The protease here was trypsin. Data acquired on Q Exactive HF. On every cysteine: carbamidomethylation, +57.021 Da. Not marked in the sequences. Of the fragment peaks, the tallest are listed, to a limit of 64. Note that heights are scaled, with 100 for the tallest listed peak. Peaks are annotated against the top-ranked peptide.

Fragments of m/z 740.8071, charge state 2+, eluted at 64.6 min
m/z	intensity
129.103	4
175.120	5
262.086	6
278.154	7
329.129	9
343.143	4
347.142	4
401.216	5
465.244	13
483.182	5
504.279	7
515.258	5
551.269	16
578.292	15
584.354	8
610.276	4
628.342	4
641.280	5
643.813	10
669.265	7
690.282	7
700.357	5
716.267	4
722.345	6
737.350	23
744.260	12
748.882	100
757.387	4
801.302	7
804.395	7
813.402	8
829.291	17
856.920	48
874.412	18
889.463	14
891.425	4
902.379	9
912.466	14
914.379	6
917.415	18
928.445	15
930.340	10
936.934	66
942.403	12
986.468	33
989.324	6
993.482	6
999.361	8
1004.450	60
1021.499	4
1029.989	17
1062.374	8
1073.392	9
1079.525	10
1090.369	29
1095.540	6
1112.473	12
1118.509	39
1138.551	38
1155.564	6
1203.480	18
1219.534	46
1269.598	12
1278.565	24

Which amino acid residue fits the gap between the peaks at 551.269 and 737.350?
Between the peaks lies a gap of 186.081, matching tryptophan (W), for which the residue mass is 186.079.

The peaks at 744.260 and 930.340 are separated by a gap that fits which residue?
The separation is 186.080, consistent with tryptophan (W) at residue mass 186.079.

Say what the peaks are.
278.154 = y2 +MK, 551.269 = y4 +CI, 737.350 = y5 +W, 874.412 = y6 +H, 1219.534 = y9 +TDE, 610.276 = y9^2+, 690.282 = y10^2+ +C, 262.086 = b2 +TC, 744.260 = b6, 930.340 = b7 +W, 1090.369 = b8 +C, 1203.480 = b9 +I, 129.103 = y1-18, 716.267 = a6, 1062.374 = a8, 483.182 = TDEH internal

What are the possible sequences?
  TCTDEHWCIMK: 0.99

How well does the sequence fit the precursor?
The deviation from the calculated m/z of 740.8045 is +3.5 ppm.